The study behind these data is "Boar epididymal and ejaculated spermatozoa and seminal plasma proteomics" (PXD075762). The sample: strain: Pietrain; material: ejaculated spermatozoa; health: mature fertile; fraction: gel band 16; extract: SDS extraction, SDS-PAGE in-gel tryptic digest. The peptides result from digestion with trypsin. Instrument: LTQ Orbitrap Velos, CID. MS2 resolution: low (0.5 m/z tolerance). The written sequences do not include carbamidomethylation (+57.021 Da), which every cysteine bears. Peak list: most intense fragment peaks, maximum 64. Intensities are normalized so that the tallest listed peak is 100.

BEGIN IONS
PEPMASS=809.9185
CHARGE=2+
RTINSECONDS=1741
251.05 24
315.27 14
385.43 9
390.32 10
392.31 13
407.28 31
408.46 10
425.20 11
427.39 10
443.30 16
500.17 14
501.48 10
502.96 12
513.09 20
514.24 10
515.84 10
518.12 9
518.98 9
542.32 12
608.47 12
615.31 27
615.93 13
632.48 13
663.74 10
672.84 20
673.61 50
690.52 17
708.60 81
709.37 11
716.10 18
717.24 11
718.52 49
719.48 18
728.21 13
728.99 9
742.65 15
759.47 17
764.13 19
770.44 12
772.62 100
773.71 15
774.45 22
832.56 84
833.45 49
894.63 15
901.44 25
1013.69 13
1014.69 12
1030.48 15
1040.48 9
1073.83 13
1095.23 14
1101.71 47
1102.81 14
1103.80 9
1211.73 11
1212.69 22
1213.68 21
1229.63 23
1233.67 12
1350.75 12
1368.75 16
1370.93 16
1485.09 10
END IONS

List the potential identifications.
{"HLRPTLNPTAQDAQG": "99%"}

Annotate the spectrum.
772.62 -> b14^2+; 832.56 -> b7; 708.60 -> b13^2+; 718.52 -> b6; 833.45 -> b7 iso1; 1101.71 -> b10; 407.28 -> b3; 901.44 -> y9; 1229.63 -> b11; 1212.69 -> y12; 1213.68 -> y12 iso1; 719.48 -> b6 iso1; 690.52 -> a6 or y7; 1368.75 -> y13; 1102.81 -> b10 iso1; 1013.69 -> b9-NH3; 1350.75 -> y13-H2O; 770.44 -> y8-NH3; 1211.73 -> b11-H2O; 408.46 -> b3 iso1; 390.32 -> b3-NH3 or y4